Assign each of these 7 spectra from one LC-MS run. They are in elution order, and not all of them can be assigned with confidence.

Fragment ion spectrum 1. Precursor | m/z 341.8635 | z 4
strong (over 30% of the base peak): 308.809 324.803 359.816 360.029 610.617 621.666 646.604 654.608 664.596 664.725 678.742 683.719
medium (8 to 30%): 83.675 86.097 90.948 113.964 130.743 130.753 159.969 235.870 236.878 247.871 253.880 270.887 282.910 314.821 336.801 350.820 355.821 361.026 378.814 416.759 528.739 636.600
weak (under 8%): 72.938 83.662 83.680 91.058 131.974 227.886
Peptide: no peptide assigned

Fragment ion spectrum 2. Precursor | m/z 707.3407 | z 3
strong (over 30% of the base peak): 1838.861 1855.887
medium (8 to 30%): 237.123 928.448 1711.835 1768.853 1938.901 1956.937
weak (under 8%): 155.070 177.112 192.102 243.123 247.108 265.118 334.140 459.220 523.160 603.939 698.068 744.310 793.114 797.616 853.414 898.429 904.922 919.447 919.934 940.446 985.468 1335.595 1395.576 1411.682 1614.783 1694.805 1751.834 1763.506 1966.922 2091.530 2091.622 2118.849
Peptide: none found

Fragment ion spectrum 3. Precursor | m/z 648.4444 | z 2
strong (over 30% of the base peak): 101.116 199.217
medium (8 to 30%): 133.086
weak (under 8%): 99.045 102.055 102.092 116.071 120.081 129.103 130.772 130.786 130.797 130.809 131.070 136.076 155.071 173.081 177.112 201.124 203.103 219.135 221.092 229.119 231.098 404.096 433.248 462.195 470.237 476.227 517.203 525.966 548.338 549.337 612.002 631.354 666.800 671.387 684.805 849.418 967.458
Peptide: none found

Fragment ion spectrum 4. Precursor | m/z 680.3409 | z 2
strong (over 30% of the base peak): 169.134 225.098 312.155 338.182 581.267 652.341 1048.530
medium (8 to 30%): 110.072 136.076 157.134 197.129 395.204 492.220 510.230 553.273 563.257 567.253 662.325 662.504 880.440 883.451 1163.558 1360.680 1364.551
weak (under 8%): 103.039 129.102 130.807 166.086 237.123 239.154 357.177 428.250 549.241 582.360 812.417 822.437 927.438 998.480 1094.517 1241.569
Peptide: no reliable match

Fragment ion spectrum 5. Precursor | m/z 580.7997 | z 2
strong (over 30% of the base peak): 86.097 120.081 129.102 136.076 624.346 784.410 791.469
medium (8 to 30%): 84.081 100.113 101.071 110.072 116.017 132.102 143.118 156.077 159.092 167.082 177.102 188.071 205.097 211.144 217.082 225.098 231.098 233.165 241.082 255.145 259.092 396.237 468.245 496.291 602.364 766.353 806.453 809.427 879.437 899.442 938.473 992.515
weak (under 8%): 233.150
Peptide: FGFGQGAGALVH
Reliability: very likely, 90%
Backbone bonds with an ion: 6 of 11
Protein: Cysteine and glycine-rich protein 1 (CSRP1, P21291)
Protein positions: 180-191
Taxon: Homo sapiens
Fragment ions:
- 86.097: imm L/I
- 101.071: imm Q
- 110.072: imm H
- 120.081: imm F
- 156.077: y1
- 177.102: a2
- 205.097: b2
- 255.145: y2
- 496.291: y5
- 624.346: y7
- 809.427: y9

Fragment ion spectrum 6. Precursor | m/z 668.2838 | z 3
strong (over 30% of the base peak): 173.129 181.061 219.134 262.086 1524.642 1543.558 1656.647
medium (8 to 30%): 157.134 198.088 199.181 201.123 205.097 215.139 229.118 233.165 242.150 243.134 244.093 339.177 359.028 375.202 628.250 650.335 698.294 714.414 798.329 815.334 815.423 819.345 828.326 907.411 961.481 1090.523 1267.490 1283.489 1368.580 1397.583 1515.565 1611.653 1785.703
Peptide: no reliable match

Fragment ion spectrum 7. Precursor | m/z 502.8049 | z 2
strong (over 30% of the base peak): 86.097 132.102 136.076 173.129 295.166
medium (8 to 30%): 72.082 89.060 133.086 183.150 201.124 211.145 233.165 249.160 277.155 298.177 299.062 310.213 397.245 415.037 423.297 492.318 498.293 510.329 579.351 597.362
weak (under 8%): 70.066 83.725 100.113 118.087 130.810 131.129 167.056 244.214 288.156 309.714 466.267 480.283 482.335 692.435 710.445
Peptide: SISPIVLYL
Reliability: very likely, 95%
Backbone bonds with an ion: 6 of 8
Protein: ORM1-like protein 2 (ORMDL2, Q53FV1)
Protein positions: 103-111
Taxon: Homo sapiens
Fragment ions:
- 70.066: imm P
- 72.082: imm V
- 86.097: imm L/I
- 132.102: y1
- 136.076: imm Y
- 173.129: a2
- 183.150: int. PI-CO
- 201.124: b2
- 211.145: int. PI
- 277.155: y2-H2O
- 288.156: b3
- 295.166: y2
- 298.177: int. ISP
- 310.213: int. PIV
- 397.245: int. SPIV
- 423.297: int. PIVL
- 480.283: b5-H2O
- 498.293: b5
- 579.351: b6-H2O
- 597.362: b6
- 692.435: b7-H2O
- 710.445: b7

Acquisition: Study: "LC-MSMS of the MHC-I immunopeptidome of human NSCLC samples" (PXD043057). Derived from Homo sapiens. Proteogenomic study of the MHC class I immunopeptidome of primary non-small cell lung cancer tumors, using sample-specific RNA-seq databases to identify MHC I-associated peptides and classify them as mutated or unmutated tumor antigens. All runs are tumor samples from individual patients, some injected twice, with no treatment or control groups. Conditions of this sample: material: lung tumor tissue; clinical group: non-small cell lung carcinoma; extract: MHC class I immunoprecipitation (W6/32), eluted peptides. Sample preparation did not include digestion with a protease. What were the spectra measured on? orbitrap.